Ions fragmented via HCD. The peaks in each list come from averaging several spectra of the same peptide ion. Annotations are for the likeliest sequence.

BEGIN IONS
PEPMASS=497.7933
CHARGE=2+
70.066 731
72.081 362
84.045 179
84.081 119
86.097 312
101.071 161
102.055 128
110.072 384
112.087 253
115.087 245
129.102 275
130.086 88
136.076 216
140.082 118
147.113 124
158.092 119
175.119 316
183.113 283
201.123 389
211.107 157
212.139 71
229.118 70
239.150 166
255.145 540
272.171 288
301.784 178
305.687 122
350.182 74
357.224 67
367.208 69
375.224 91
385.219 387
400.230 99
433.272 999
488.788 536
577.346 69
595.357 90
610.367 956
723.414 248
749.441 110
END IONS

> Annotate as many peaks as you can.
175.119 -> y1 +R; 272.171 -> y2 +P; 400.230 -> y3 +Q; 610.367 -> y5 +PL; 305.687 -> y5(2+); 433.272 -> y7(2+) +VR; 229.118 -> b2 +EV; 385.219 -> b3 +R; 595.357 -> b5 +PL; 723.414 -> b6 +Q; 158.092 -> y1-NH3; 255.145 -> y2-NH3; 749.441 -> y6-NH3; 375.224 -> y6-NH3(2+); 211.107 -> b2-H2O; 367.208 -> b3-H2O; 577.346 -> b5-H2O; 102.055 -> a1; 201.123 -> a2; 357.224 -> a3; 488.788 -> parent-H2O(2+); 70.066 -> immonium P; 72.081 -> immonium V; 84.045 -> immonium E-H2O; 86.097 -> immonium L/I; 101.071 -> immonium Q; 112.087 -> immonium R-NH3

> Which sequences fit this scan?
* EVRPLQPR | high

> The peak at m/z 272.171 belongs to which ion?
m/z 272.171 is due to y2, that is, the last 2 residues (PR), charge 1+.

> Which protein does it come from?
Uncharacterized protein YncE (yncE, P76116), residues 137 to 144.

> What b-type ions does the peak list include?
b2, b3, b5 and b6.

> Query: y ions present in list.
y1, y2, y3, y5 and y7.